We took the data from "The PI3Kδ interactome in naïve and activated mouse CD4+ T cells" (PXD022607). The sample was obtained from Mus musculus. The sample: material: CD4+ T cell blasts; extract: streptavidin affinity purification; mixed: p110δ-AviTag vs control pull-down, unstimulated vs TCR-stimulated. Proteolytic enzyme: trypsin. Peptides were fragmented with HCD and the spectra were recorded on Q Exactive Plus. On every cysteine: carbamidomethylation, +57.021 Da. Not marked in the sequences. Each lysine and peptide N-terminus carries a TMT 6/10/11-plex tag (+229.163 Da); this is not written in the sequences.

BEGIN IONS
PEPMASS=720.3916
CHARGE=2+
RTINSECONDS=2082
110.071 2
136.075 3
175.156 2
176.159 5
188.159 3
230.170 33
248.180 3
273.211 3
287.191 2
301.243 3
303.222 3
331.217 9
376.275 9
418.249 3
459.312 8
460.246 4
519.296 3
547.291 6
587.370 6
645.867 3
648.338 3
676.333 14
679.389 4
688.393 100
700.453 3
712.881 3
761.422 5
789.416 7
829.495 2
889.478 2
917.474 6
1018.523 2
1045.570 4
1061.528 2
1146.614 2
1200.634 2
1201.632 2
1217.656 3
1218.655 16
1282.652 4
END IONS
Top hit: TSQ[Deamidated]EIQM[Oxidation]K
Match confidence: toss-up, 50%
Not ruled out: TSQ[Deamidated]ELQM[Oxidation]K - toss-up, 50%
These differ only by I and L, which have the same mass.
Observed mass: 1438.769 Da
Fragment ions (best match): 376.275 (y1+) | 331.217 (b1+) | 418.249 (b2+) | 547.291 (b3+) | 676.333 (b4+) | 789.416 (b5+) | 917.474 (b6+) | 459.312 (y2-CH4SO+) | 587.370 (y3-CH4SO+) | 700.453 (y4-CH4SO+) | 829.495 (y5-CH4SO+) | 1045.570 (y7-CH4SO+) | 303.222 (a1+) | 519.296 (a3+) | 648.338 (a4+) | 761.422 (a5+) | 889.478 (a6+) | 688.393 (precursor-CH4SO++) | 230.170 (whole tag)